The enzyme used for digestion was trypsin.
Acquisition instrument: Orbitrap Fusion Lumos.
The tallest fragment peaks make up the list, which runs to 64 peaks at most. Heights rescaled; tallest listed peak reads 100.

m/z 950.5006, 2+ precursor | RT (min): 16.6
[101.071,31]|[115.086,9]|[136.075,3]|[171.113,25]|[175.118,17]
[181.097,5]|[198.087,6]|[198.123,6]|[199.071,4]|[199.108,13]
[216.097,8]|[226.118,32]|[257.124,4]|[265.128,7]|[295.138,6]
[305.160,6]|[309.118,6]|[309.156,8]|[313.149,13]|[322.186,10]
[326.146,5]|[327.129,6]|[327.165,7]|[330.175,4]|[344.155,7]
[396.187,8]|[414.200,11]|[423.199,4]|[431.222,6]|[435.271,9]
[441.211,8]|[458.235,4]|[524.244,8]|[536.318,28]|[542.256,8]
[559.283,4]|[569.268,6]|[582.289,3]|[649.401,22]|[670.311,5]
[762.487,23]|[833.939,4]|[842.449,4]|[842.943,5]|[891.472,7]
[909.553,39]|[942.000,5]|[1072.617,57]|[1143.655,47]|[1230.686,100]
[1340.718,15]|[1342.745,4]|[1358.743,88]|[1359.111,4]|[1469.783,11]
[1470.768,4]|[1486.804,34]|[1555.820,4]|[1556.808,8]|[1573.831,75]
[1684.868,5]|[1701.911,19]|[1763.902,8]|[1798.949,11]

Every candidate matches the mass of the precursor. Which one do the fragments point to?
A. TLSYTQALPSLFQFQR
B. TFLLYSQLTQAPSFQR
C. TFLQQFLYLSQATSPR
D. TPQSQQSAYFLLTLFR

Choice D (TPQSQQSAYFLLTLFR).

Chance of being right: 0.99
Identified fragments: Imm-Q = 101.071, Imm-Y = 136.075, a2 = 171.113, y1 = 175.118, b2-H2O = 181.097, QS-H2O internal = 198.087, PQ-CO internal = 198.123, b2 = 199.108, QS internal = 216.097, PQ internal = 226.118, QQ internal = 257.124, PQS-H2O internal = 295.138, y2-NH3 = 305.160, b3-H2O = 309.156, PQS internal = 313.149, y2 = 322.186, QSQ-H2O internal = 326.146, b3 = 327.165, QSQ internal = 344.155, b4-H2O = 396.187, b4 = 414.200, y3 = 435.271, PQSQ internal = 441.211, b5-H2O = 524.244, y4 = 536.318, b5 = 542.256, PQSQQ internal = 569.268, y5 = 649.401, b6 = 670.311, y6 = 762.487, y14-H2O^2+ = 842.449, y14-NH3^2+ = 842.943, y15-NH3^2+ = 891.472, y7 = 909.553, y8 = 1072.617, y9 = 1143.655, y10 = 1230.686, y11 = 1358.743, y12-NH3 = 1469.783, y12 = 1486.804, y13-H2O = 1555.820, y13-NH3 = 1556.808, y13 = 1573.831, y14-NH3 = 1684.868, y15 = 1798.949